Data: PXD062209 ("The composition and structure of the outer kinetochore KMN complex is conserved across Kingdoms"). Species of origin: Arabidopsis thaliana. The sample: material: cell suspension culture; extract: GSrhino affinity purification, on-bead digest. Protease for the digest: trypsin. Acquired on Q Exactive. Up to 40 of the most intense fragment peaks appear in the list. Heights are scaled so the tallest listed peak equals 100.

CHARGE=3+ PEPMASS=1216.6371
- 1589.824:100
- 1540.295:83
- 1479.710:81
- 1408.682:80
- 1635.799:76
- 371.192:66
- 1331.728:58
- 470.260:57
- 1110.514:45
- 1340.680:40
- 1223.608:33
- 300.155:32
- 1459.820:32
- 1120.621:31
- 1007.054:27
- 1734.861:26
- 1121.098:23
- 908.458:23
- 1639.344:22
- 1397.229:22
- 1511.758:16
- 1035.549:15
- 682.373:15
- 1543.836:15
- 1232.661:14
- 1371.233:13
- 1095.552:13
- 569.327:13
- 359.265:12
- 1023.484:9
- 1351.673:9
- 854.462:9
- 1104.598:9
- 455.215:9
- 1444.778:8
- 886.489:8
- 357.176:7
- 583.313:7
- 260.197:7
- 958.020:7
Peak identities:
1589.82,y30(2+)
1540.30,y29(2+)
1479.71,y14
1408.68,y13
1635.80,y16
371.19,b4
1331.73,b13
470.26,b5
1110.51,y10
1223.61,y11
300.16,b3
1459.82,b14
1120.62,b22(2+)
1007.05,b19(2+)
1734.86,y17
908.46,y8
1639.34,y31(2+)
1397.23,b28-H2O(2+)
1511.76,y28(2+)
1035.55,b20(2+)
1232.66,b12
569.33,b6
359.27,y3
1023.48,y9
1351.67,y12
854.46,b9
1104.60,b11
455.22,int(PDEI)
260.20,y2
Rank 1: DALAVVGDIIHQVKPDEIVGVAGQLSDAESMMVLK (99%)
Molecular formula: C159H267N41O52S2
Monoisotopic mass: 3646.8950 Da
Share of listed intensity explained: 87%
Cleavages seen: 22 of 34
Observed mass: 3646.889 Da